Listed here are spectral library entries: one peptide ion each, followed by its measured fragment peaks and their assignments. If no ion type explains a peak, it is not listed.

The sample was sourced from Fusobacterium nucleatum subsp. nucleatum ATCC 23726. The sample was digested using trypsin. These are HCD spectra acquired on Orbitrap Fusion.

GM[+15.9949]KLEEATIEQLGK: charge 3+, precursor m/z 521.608
141.065 86 b2-CH4SO
147.112 182 y1
186.123 94 y2-H2O
187.107 631 y2-NH3
187.144 304 internal TI-CO
204.134 451 y2
205.064 103 b2
215.141 102 internal TI
240.098 127 internal EQ-H2O
243.134 128 internal LE
258.109 192 internal EQ
317.219 422 y3
333.163 57 b3
344.199 77 y6(2+)
353.185 77 internal IEQ-H2O
371.195 240 internal IEQ
427.266 118 y4-H2O
428.249 290 y4-NH3
445.279 227 y4
500.271 72 internal KLEE
511.290 66 b5-CH4SO
556.310 328 y5-H2O
557.302 150 y5-NH3
574.322 999 y5
640.336 92 b6-CH4SO
687.406 579 y6
704.336 165 b6
711.372 73 b7-CH4SO
775.372 115 b7
788.455 377 y7
858.407 138 b8-H2O
876.410 87 b8
Posterior probability: 0.99

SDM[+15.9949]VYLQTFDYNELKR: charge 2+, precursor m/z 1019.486
175.118 228 y1
203.066 44 b2
219.115 108 internal M[+15.9949]V-CO
247.111 93 internal M[+15.9949]V
249.160 66 internal YL-CO
263.070 91 internal DM[+15.9949]
263.138 38 internal VY
277.155 39 internal YL
286.103 181 b3-CH4SO
303.213 74 y2
332.091 88 b3-H2O
339.167 55 internal NEL-H2O
350.102 999 b3
357.178 74 internal NEL
362.137 53 internal DM[+15.9949]V
385.171 92 b4-CH4SO
410.175 90 internal M[+15.9949]VY
416.299 122 y3
421.176 227 a4
431.161 77 b4-H2O
449.171 427 b4
520.241 67 internal YNEL
545.344 54 y4
548.238 133 b5-CH4SO
584.243 142 a5
594.227 55 b5-H2O
612.237 165 b5
642.353 41 y5-NH3
648.825 40 y10-NH3(2+)
659.386 97 y5
661.322 82 b6-CH4SO
697.329 41 a6
725.319 50 b6
805.421 45 y6-NH3
822.451 643 y6
920.446 52 y7-NH3
937.477 275 y7
1084.548 369 y8
1167.587 38 y9-H2O
1168.570 59 y9-NH3
1185.595 768 y9
1295.644 159 y10-H2O
1296.634 382 y10-NH3
1313.654 640 y10
1408.728 52 y11-H2O
1409.728 91 y11-NH3
1426.743 704 y11
1572.781 85 y12-NH3
1589.800 488 y12
1688.865 69 y13
Posterior probability: 0.99

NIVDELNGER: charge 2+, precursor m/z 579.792
158.093 23 y1-NH3
175.119 109 y1
200.140 999 a2
215.141 50 internal EL-CO
228.135 336 b2
243.135 69 internal EL
245.076 20 internal DE
310.180 24 b3-NH3
327.204 36 b3
344.154 36 y3-NH3
361.185 47 y3
458.205 42 y4-NH3
475.230 85 y4
588.314 122 y5
699.344 31 y6-H2O
717.359 251 y6
832.387 449 y7
914.423 49 y8-NH3
931.455 759 y8
Posterior probability: 0.99

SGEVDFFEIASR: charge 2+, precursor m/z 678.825
120.080 103 immonium F
145.060 375 b2
158.092 24 y1-NH3
175.119 125 y1
187.071 158 internal GE
201.123 64 internal EV-CO
211.108 36 internal EV-H2O
215.103 36 internal VD
229.119 60 internal EV
235.108 39 internal DF-CO
245.126 42 y2-NH3
246.109 97 a3
256.094 57 b3-H2O
262.151 92 y2
263.102 50 internal DF
267.151 27 internal FF-CO
274.104 838 b3
277.119 65 internal FE
286.141 37 internal GEV
295.145 25 internal FF
316.161 45 y3-NH3
333.189 187 y3
345.178 57 a4
355.162 27 b4-H2O
373.174 68 b4
390.201 26 internal FEI
410.174 39 internal DFF
424.187 56 internal FFE
446.274 251 y4
470.191 54 b5-H2O
488.203 49 b5
539.217 67 internal DFFE
557.311 30 y5-H2O
558.295 24 y5-NH3
575.318 301 y5
617.264 22 b6-H2O
722.386 581 y6
869.457 594 y7
966.471 35 y8-H2O
984.482 999 y8
1083.552 323 y9
1212.594 26 y10
Posterior probability: 0.99